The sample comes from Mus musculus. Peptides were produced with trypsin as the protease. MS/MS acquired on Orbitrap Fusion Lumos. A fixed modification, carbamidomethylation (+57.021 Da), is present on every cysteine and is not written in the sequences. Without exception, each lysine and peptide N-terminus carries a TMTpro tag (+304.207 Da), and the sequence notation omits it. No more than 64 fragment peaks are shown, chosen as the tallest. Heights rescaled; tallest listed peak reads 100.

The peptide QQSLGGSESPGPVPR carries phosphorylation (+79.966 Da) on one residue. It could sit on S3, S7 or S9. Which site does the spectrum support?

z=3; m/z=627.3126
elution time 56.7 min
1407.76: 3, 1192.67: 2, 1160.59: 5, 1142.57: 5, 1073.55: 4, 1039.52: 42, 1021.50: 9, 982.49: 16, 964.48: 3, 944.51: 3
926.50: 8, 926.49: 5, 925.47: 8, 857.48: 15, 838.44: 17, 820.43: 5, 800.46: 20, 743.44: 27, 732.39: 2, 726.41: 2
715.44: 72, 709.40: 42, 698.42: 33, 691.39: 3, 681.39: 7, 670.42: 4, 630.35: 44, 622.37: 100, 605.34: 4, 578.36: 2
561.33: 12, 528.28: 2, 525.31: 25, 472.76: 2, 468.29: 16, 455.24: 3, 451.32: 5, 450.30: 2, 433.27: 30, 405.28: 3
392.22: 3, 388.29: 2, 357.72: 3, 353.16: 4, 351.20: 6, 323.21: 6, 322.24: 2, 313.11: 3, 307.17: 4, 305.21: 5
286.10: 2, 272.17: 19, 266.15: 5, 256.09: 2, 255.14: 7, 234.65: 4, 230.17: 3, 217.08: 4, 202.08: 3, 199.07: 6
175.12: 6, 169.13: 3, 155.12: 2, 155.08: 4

QQS[+79.9663]LGGSESPGPVPR, with S3 as the site. For y_9 at 925.47, y_10 at 982.49 and y_11 at 1039.52, S3 gives a match and placement on S7 gives none. S3 fits y_7 at 709.40, y_8 at 838.44 and y_11 at 1039.52; the alternative, S9, fails to.

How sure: 99%
Annotated peaks: y_1 (175.12); y_2 (272.17); y_4 (468.29); y_4^2 (234.65); y_5 (525.31); y_6 (622.37); y_7 (709.40); y_8 (838.44); y_9 (925.47); y_10 (982.49); y_11 (1039.52); b_1 (433.27); b_2 (561.33); y_2-17 (255.14); y_6-17 (605.34); y_7-18 (691.39); y_8-18 (820.43); y_10-18 (964.48); y_11-18 (1021.50); b_3-98 (630.35); b_4-98 (743.44); b_5-98 (800.46); b_6-98 (857.48); b_7-98 (944.51); b_8-98 (1073.55); b_9-98 (1160.59); a_1 (405.28); internal PG (155.08); internal SE-18 (199.07); internal GGS (202.08); internal SE (217.08); internal PGPV (351.20); cleaved tag (305.21)